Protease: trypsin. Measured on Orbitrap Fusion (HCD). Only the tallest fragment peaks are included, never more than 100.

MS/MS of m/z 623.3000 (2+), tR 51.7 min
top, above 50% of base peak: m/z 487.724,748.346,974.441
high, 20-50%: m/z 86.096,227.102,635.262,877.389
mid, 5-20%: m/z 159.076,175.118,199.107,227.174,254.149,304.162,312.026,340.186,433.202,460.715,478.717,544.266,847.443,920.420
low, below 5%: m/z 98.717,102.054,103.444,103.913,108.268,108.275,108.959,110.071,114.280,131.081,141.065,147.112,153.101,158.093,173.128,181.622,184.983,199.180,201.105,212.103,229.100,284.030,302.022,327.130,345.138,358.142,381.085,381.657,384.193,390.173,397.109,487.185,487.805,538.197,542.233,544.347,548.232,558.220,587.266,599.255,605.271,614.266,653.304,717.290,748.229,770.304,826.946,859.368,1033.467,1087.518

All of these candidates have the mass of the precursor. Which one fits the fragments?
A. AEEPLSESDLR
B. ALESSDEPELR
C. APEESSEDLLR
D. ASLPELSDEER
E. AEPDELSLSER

D, ASLPELSDEER.

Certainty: 99%
Peak assignments: immonium L/I (86.096); immonium E (102.054); a2 (131.081); b2-H2O (141.065); y1-NH3 (158.093); b2 (159.076); y1 (175.118); internal-PE-CO (199.107); internal-PE (227.102); b3-H2O (254.149); y2 (304.162); internal-LPE (340.186); y3 (433.202); y8-H2O²⁺ (478.717); y8²⁺ (487.724); y9²⁺ (544.266); y4 (548.232); y5 (635.262); y6 (748.346); y7-H2O (859.368); y7 (877.389); y8 (974.441); y9 (1087.518)